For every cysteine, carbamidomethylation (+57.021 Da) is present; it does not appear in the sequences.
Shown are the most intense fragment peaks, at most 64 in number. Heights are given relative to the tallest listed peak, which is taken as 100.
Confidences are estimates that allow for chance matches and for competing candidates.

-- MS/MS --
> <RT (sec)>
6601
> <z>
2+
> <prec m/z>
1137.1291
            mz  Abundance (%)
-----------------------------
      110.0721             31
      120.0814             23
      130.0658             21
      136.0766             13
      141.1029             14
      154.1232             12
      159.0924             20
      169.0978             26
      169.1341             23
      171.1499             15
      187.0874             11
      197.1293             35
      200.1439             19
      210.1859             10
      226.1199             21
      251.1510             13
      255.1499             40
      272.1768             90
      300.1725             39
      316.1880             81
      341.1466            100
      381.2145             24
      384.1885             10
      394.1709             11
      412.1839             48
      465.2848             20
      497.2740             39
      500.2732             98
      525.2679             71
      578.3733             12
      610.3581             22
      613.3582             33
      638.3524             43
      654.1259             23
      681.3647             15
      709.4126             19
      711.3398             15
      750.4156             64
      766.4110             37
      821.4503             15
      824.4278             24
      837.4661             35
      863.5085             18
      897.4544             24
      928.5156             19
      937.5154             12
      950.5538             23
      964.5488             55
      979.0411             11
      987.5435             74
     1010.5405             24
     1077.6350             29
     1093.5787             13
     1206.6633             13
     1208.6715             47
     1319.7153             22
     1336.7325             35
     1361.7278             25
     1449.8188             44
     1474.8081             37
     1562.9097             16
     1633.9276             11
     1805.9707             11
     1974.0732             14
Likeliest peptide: WLPAGDALLQMITIHLPSPVT - 99%
Modifications: none
Theoretical neutral mass: 2272.2290 Da
Explained intensity: 67%
Bond coverage: 14 of 20
Protein match: Elongation factor 2 (EEF2, P13639)
Observed mass: 2272.244 Da
Residues the ladder does not order: W1-L2, P3-A4, G5-D6, P17-S18, P19-T21
Marked peaks: 316.1880: y3; 500.2732: y5; 613.3582: y6; 750.4156: y7; 863.5085: y8; 964.5488: y9; 1077.6350: y10; 1208.6715: y11; 1336.7325: y12; 1449.8188: y13; 1562.9097: y14; 1633.9276: y15; 1805.9707: y17; 1974.0732: y19; 987.5435: y19++; 300.1725: b2; 711.3398: b7; 824.4278: b8; 937.5154: b9; 1319.7153: y12-NH3; 979.0411: y19-NH3++; 272.1768: a2; 141.1029: int PA-CO; 169.0978: int PA; 169.1341: int PV-CO; 197.1293: int PV; 226.1199: int PAG; 251.1510: int IH; 341.1466: int PAGD; 381.2145: int PSPV; 412.1839: int PAGDA; 465.2848: int ITIH; 525.2679: int PAGDAL; 110.0721: imm(H); 159.0924: imm(W)

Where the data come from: Sampled organism(s): Homo sapiens. Conditions of this sample: material: cultured cells; method: SILAC triplex (light, medium, heavy), Q Exactive HCD DDA; mixed cell types: embryonic stem cells, embryonic stem cell-derived MSC, bone marrow-derived MSC; extract: chromatin-bound protein fraction; fraction: 4. Peptides were fragmented with HCD.